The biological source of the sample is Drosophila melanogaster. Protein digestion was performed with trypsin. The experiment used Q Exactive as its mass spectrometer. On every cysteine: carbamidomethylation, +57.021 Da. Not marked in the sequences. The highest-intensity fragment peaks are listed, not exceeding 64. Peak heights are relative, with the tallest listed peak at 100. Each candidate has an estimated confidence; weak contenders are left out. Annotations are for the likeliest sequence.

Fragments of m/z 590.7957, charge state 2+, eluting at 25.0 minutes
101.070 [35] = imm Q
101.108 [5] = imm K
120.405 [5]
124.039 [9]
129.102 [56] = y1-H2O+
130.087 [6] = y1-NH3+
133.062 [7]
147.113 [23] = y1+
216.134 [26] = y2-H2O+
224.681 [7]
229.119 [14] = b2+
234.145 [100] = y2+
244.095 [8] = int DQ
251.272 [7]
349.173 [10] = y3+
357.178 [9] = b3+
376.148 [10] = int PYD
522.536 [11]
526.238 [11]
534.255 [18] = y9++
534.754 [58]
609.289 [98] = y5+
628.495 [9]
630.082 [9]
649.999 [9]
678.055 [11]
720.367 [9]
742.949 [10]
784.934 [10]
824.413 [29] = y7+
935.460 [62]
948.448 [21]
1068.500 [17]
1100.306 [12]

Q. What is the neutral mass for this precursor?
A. The m/z less the proton mass (1.00728), all multiplied by 2, is 1179.577 Da.

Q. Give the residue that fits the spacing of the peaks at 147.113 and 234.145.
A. The residue mass of serine (S) is 87.032, which matches the gap of 87.032.

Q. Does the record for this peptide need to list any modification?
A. None.

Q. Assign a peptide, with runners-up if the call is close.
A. IDQSKPYDSK - almost certain